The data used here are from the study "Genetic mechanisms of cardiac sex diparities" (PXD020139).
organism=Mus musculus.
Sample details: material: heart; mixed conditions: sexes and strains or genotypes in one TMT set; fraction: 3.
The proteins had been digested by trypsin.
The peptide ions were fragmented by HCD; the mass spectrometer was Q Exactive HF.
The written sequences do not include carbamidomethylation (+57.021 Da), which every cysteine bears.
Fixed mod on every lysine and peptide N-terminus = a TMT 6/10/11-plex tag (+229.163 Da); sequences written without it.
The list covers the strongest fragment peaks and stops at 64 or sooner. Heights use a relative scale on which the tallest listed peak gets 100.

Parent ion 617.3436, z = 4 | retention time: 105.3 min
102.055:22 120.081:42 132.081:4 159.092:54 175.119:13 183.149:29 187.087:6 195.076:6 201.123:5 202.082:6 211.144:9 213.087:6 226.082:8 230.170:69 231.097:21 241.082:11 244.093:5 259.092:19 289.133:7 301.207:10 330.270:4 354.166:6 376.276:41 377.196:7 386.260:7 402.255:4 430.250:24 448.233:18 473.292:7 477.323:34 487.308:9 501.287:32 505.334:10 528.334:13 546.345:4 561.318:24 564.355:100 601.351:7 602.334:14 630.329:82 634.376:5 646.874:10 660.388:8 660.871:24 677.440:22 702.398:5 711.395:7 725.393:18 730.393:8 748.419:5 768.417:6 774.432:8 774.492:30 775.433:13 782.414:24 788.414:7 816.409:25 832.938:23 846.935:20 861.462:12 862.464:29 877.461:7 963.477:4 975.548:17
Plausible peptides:
1. AEAEWFKENEPLSTK | 0.99
Modifications: only the fixed ones | Molecular formula: C104[13C]12H179N22[15N]3O33 | Calculated monoisotopic mass: 2465.3411 Da | Error: +1.7 ppm | Explained intensity: 71% | Cleavages seen: 14 of 14 | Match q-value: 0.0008 | Protein's organism: Mus musculus | Residues the ladder does not order: none
Ions assigned:
m/z 102.055: immonium E
m/z 120.081: immonium F
m/z 159.092: immonium W
m/z 183.149: internal PL-CO
m/z 201.123: internal LS
m/z 211.144: internal PL
m/z 226.082: internal EN-H2O
m/z 230.170: intact tag
m/z 244.093: internal EN
m/z 301.207: b1
m/z 376.276: y1
m/z 402.255: a2
m/z 430.250: b2
m/z 473.292: a3
m/z 477.323: y2
m/z 487.308: internal KE
m/z 501.287: b3
m/z 505.334: internal FK
m/z 546.345: y3-H2O
m/z 564.355: y3
m/z 601.351: internal KEN
m/z 602.334: a4
m/z 630.329: b4
m/z 634.376: internal FKE
m/z 660.871: b7 2+
m/z 677.440: y4
m/z 725.393: b8 2+
m/z 730.393: internal KENE
m/z 748.419: internal FKEN
m/z 774.492: y5
m/z 782.414: b9 2+
m/z 788.414: a5
m/z 816.409: b5
m/z 846.935: b10 2+
m/z 963.477: b6